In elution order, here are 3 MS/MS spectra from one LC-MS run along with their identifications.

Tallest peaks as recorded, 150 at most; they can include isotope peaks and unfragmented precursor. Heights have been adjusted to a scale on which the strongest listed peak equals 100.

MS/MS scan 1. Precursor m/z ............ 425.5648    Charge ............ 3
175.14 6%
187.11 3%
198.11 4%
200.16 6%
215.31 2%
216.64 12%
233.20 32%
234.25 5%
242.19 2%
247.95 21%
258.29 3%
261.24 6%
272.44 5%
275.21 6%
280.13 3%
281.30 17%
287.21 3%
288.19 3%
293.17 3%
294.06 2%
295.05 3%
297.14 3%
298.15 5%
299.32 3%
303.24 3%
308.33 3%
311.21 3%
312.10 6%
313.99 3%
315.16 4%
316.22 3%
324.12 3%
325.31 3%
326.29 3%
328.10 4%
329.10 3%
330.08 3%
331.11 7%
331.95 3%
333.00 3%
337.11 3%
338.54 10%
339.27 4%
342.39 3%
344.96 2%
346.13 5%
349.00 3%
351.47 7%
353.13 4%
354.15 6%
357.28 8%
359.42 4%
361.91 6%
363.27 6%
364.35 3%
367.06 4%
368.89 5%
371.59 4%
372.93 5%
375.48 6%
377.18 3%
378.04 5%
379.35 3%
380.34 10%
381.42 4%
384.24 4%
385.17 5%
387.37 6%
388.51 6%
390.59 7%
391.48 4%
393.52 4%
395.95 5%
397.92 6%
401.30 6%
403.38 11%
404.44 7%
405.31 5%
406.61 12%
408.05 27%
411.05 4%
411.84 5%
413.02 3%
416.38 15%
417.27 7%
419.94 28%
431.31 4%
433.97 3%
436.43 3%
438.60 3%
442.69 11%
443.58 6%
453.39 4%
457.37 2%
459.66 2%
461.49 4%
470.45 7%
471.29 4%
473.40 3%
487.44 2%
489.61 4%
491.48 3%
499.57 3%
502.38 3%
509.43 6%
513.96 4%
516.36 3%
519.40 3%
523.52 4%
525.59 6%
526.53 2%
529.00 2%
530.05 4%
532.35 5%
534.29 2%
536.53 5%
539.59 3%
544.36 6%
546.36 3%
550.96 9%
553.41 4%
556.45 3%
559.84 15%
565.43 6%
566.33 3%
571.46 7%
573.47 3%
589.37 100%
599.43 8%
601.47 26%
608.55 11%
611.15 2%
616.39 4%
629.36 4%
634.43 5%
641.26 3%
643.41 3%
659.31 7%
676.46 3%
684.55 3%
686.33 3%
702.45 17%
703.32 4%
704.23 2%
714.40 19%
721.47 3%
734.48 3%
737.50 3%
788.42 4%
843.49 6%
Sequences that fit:
1. RTVIEDETRR, secure, 99%
Chemical formula: C51H91N19O19
Mass error: -1.0 ppm
Neutral mass: 1273.673 Da
Ions assigned:
p-H2O+++: 419.94
b(6)+: 714.40
y(4)++: 281.30
y(9)++: 559.84
y(3)++: 216.64
y(6)++: 403.38
y(5)++: 338.54
b(9)++ or y(9)-H2O++: 550.96
b(5)+: 599.43
b(3)+: 357.28
b(7)+: 843.49
y(1)+: 175.14

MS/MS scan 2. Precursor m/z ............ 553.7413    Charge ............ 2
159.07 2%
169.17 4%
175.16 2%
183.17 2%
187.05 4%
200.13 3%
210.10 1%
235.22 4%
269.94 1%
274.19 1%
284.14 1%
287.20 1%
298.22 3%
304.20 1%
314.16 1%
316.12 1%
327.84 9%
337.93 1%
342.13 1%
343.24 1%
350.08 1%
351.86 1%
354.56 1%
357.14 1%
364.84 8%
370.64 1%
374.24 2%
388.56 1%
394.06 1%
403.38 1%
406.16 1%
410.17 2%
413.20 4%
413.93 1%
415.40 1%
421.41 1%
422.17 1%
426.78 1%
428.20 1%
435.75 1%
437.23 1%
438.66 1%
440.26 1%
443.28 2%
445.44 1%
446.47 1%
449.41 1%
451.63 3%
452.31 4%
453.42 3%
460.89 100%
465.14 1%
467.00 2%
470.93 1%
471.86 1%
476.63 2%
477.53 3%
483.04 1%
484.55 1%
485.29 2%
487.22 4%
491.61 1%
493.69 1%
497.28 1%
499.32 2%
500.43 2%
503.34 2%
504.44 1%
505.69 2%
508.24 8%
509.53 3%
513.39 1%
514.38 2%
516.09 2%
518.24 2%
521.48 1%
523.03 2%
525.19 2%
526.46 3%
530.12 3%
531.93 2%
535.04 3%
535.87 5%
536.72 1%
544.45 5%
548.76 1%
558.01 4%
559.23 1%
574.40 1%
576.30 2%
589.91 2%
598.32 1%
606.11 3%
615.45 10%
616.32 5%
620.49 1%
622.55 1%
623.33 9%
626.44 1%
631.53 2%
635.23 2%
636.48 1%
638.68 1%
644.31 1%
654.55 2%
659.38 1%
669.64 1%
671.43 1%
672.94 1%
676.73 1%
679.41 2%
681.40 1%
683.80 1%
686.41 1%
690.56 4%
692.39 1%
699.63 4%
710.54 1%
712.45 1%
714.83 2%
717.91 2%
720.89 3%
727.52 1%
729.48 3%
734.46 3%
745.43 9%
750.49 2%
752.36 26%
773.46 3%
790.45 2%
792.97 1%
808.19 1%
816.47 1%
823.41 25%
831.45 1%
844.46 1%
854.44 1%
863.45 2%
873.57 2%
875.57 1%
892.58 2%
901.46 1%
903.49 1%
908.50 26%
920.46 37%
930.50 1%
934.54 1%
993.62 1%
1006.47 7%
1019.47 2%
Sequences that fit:
1. GEPAEDGFER, secure, 98%
Chemical formula: C46H67N13O19
Mass error: +0.4 ppm
Neutral mass: 1105.468 Da
Ions assigned:
y(8)++: 460.89
y(8)+: 920.46
y(6)+: 752.36
y(7)+: 823.41
y(5)+: 623.33
y(4)+: 508.24
b(2)+: 187.05
b(2)-H2O+: 169.17
a(2)+: 159.07

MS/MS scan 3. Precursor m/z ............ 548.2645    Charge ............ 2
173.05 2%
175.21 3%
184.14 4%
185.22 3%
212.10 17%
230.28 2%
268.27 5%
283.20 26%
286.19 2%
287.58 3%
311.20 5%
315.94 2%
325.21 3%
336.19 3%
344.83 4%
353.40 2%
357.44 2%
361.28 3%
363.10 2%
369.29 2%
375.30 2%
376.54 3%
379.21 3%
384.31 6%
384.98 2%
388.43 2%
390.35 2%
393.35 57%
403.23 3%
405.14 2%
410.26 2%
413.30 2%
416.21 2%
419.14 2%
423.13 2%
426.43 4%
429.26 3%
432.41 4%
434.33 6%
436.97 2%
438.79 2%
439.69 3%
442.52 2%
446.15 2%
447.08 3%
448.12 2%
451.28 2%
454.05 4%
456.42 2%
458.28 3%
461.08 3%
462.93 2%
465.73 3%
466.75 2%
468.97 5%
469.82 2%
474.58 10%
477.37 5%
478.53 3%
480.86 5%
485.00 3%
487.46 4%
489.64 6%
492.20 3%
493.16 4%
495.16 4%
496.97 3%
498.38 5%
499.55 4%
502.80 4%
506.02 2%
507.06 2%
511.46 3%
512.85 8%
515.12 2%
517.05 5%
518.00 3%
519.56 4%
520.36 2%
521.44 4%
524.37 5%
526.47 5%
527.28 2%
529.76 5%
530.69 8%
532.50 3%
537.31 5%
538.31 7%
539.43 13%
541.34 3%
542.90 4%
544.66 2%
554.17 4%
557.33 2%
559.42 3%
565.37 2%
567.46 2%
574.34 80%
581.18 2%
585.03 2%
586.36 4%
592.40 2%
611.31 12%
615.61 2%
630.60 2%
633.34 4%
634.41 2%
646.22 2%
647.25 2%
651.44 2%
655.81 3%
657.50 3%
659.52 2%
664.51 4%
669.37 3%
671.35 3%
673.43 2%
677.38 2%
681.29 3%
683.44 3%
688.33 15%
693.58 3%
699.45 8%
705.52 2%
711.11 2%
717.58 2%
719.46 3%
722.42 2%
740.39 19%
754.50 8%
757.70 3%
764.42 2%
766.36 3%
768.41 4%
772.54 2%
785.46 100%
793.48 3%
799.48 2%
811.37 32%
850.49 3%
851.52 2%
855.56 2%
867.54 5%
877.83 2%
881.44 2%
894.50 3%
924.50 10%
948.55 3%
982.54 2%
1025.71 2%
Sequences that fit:
1. FYPNPSSQR, probable, 95%
Chemical formula: C49H70N14O15
Mass error: -0.1 ppm
Neutral mass: 1094.514 Da
Ions assigned:
y(7)+: 785.46
y(5)+: 574.34
y(7)++: 393.35
a(2)+: 283.20
y(6)+ or b(6)-H2O+: 688.33
p-H2O++: 539.43
y(8)++: 474.58
b(2)+: 311.20
y(4)+: 477.37
y(1)+: 175.21
b(7)+: 793.48
y(8)+: 948.55

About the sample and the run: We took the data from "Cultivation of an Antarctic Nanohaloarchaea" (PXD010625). Sample conditions: run type: fraction series; organism: Candidatus Nanohaloarchaeum antarcticus with Halorubrum lacusprofundi (enrichment co-culture); material: cells (whole cell protein extract); extract: SDS-PAGE gel slice, in-gel trypsin digest; fraction: gel slice 175-315 kDa. The sample was digested using trypsin. Acquisition was done on Orbitrap Fusion Lumos. MS2 resolution: low (0.5 m/z tolerance).